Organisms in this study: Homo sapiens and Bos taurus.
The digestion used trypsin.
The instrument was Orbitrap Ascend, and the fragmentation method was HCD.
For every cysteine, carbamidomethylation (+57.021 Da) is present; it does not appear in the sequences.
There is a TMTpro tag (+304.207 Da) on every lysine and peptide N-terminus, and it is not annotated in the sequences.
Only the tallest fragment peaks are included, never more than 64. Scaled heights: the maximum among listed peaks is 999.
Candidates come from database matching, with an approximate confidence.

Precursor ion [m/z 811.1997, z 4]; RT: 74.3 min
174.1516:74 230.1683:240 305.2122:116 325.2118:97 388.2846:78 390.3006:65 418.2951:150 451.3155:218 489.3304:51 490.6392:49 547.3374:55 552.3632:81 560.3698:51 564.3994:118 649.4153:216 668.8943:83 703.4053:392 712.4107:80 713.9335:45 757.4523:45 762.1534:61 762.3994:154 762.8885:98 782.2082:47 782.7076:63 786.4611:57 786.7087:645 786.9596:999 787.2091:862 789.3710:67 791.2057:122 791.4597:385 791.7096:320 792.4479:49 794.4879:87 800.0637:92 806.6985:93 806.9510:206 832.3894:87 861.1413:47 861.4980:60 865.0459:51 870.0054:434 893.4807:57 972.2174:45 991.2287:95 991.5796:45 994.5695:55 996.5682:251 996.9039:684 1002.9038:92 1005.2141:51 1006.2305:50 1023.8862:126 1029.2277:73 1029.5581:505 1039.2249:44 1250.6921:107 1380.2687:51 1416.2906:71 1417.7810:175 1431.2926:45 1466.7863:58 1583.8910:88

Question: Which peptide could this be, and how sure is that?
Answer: IEVKEES(+79.97)PQSKAETELK
Est. probability: 0.99
Other contenders: none

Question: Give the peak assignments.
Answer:
305.2122,whole tag
390.3006,a1
418.2951,b1
451.3155,y1
547.3374,b2
564.3994,y2
668.8943,b6(2+)
703.4053,b7-H3PO4(2+)
713.9335,y7(2+)
757.4523,y8(2+)
786.7087,prec-H3PO4(4+)
786.9596,prec-H3PO4(4+) isotope
787.2091,prec-H3PO4(4+) 2nd isotope
794.4879,y4
806.6985,prec-H2O(4+)
806.9510,prec-NH3(4+)
861.4980,y10-NH3(2+)
870.0054,y10(2+)
994.5695,y6

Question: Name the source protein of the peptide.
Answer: Protein 4.1 (EPB41, P11171, Homo sapiens), residues 182 to 198.

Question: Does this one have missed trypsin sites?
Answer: Total missed: 2 (after K4 and K11).

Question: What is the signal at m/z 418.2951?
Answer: The peak at m/z 418.2951 is b1: the first residue (I), charge 1+.